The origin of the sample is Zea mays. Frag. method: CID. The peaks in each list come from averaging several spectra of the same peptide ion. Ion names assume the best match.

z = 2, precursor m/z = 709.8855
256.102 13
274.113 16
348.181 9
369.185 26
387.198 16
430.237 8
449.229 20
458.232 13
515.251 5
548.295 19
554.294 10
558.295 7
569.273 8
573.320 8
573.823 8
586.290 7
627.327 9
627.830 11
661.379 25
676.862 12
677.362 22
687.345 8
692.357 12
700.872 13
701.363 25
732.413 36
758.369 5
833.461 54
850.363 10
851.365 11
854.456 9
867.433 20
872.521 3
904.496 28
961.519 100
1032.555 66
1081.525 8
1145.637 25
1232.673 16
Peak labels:
348.181,y4
449.229,y5
548.295,y6
661.379,y7
732.413,y8
833.461,y9
904.496,y10
961.519,y11
1032.555,y12
1145.637,y13
573.320,y13++
1232.673,y14
274.113,b2
387.198,b3
458.232,b4
515.251,b5
586.290,b6
758.369,b8
256.102,b2-H2O
369.185,b3-H2O
430.237,a4
558.295,a6
700.872,p-H2O++
701.363,p-NH3++
573.823,y13++ isotope
Candidate peptides:
1) WSLAGATALVTGGSK 99%
Modifications: none